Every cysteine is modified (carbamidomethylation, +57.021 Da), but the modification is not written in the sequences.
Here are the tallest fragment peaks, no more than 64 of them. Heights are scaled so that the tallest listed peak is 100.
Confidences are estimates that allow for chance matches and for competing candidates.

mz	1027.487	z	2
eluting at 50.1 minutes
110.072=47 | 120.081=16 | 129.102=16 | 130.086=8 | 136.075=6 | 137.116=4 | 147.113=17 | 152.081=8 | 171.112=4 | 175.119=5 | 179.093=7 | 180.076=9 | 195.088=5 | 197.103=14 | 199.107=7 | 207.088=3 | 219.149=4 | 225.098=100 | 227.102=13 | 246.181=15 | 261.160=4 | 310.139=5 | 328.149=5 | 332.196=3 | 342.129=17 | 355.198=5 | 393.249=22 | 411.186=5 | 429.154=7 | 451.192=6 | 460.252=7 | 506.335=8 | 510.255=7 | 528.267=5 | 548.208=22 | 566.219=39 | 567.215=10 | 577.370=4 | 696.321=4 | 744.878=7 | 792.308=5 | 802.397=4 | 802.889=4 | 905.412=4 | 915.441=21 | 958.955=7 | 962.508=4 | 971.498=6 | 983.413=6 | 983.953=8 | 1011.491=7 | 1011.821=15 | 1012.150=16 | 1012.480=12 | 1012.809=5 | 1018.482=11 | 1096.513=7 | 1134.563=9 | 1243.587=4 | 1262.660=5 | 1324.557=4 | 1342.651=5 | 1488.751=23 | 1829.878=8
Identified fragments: 110.072 = imm H; 120.081 = imm F; 129.102 = y1-18; 130.086 = y1-17; 136.075 = imm Y; 147.113 = y1; 197.103 = a2; 199.107 = internal-PE-28; 207.088 = b2-18; 225.098 = b2; 227.102 = internal-PE; 246.181 = y2; 261.160 = internal-LF; 332.196 = internal-FAL; 342.129 = internal-PED; 355.198 = internal-PEK; 393.249 = y3; 451.192 = b4; 506.335 = y4; 548.208 = b5-18; 566.219 = b5; 577.370 = y5; 696.321 = internal-PEDPEK; 744.878 = y12^2+; 792.308 = b7; 802.397 = y13^2+; 915.441 = y15^2+; 958.955 = y16^2+; 971.498 = y8; 1018.482 = parent-18^2+; 1134.563 = y9; 1262.660 = y10; 1488.751 = y12; 1829.878 = y15
Peptide: HSPEDPEKYSCFALFVK [99%]
Elemental formula: C94H136N22O28S
Monoisotopic mass: 2052.9615 Da
Share of listed intensity explained: 72%
Cleavages seen: 12 of 16
From protein: DNA-dependent protein kinase catalytic subunit (PRKDC, P78527)
Position in protein: 693-709
Protein's organism: Homo sapiens
Neutral mass: 2052.959 Da
Residues whose order the peaks leave open: P3-E4, P6-E7, S10-F12

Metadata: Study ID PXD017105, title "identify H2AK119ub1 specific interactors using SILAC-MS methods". Species sampled: Homo sapiens. Sample details: strain: HEK293T; material: nuclear extract pull-down; extract: mononucleosome pull-down, in-gel digest; bait: H2AK119ub1 mononucleosome and unmodified H2A mononucleosome mixed. Protease for the digest: trypsin. Run on Q Exactive, fragmented with HCD.